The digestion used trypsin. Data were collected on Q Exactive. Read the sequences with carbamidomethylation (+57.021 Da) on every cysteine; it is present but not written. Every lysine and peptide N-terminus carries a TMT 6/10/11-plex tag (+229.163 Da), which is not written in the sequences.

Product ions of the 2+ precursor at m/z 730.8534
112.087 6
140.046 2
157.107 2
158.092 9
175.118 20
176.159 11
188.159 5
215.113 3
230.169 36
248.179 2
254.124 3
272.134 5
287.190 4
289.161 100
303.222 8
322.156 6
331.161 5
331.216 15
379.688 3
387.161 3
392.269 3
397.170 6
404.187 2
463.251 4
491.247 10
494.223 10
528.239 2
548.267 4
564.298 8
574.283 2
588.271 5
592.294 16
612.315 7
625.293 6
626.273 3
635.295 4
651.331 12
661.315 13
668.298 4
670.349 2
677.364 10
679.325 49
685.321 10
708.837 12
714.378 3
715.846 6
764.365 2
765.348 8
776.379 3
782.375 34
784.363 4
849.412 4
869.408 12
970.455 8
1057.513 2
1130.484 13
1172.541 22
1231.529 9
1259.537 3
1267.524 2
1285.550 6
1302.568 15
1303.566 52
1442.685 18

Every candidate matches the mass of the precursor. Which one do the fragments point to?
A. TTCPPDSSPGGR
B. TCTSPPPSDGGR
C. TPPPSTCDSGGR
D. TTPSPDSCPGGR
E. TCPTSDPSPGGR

Result: B, TCTSPPPSDGGR. In terms of matched b and y ions, the counts are 7 for A, 16 for B, 5 for C, 5 for D and 9 for E.

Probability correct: 99%
Marked peaks: 112.087 (imm. R-17); 157.107 (y1-18); 158.092 (y1-17); 175.118 (y1); 215.113 (y2-17); 230.169 (cleaved tag); 272.134 (y3-17); 289.161 (y3); 303.222 (a1); 331.216 (b1); 387.161 (y4-17); 397.170 (internal PPSD); 404.187 (y4); 463.251 (a2); 491.247 (b2); 494.223 (internal PPPSD); 564.298 (a3); 574.283 (b3-18); 588.271 (y6); 592.294 (b3); 651.331 (a4); 661.315 (b4-18); 668.298 (y7-17); 679.325 (b4); 685.321 (y7); 764.365 (y8-18); 765.348 (y8-17); 776.379 (b5); 782.375 (y8); 869.408 (y9); 970.455 (y10); 1057.513 (b8); 1130.484 (y11); 1172.541 (b9)